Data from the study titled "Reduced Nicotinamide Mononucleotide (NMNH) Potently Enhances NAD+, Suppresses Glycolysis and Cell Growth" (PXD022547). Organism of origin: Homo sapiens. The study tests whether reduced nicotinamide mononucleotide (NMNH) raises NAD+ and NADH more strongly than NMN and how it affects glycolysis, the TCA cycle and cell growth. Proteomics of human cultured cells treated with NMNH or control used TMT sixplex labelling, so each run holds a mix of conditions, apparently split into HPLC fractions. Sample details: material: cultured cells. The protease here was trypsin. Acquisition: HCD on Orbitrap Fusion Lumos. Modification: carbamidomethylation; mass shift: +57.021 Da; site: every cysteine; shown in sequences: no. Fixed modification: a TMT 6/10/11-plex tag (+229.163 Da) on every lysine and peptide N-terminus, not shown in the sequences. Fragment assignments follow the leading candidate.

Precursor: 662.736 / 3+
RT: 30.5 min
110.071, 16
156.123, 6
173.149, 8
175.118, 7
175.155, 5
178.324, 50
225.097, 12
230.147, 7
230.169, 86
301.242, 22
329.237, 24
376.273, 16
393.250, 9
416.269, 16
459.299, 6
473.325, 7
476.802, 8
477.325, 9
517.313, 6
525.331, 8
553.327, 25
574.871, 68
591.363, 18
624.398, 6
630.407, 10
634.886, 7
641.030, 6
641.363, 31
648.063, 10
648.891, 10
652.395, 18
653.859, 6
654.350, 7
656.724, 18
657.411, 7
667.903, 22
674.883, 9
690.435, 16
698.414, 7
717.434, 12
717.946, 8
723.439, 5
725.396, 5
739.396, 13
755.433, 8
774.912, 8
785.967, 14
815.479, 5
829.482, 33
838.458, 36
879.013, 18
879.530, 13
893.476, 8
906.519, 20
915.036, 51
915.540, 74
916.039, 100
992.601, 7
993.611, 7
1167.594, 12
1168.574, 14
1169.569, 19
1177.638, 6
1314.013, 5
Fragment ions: 110.071: imm H, 230.169: tag ion, 301.242: a1+, 329.237: b1+, 376.273: y1+, 416.269: b2+, 477.325: y2+, 525.331: a3+, 553.327: b3+, 574.871: y6++, 591.363: y3+, 624.398: a4+, 648.891: b8++, 652.395: b4+, 656.724: precursor-H2O+++, 667.903: y8++, 690.435: y4+, 698.414: b9++, 717.434: y9++, 755.433: b10++, 785.967: y10++, 829.482: y11++, 838.458: b6+
Ranked matches: {"VSHVADTKVNTK": "99%"}
Calculated mass: 1985.1878 Da; Explained intensity: 45%; Bonds covered: 9 of 11; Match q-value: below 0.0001; Protein match: Melanoma-associated antigen D2 (MAGED2, Q9UNF1); Protein positions: 126-137; Species: Homo sapiens